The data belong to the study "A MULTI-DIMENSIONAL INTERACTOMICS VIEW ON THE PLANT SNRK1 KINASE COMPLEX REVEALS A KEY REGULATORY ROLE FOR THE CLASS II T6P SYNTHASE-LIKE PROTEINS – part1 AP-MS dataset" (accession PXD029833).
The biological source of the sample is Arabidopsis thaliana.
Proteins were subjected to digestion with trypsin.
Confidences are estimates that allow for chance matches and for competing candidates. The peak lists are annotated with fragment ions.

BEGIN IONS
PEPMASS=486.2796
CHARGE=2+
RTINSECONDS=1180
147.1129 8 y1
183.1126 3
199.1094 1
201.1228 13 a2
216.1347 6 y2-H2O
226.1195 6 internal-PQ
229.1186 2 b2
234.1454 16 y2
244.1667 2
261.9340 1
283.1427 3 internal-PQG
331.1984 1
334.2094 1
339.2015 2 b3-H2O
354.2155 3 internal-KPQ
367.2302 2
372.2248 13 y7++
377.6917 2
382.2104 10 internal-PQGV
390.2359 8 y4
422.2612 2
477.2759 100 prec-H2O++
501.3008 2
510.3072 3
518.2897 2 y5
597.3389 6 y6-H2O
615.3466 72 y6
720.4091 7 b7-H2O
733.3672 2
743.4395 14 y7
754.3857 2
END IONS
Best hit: EVKPQGVSK (prob. 0.99)
Molecular formula: C42H74N12O14; Theoretical neutral mass: 970.5447 Da; Backbone bonds with an ion: 6 of 8; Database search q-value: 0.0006; Specificity: one end was not made by the enzyme; Order not shown by the fragments: E1-V2, G6-V7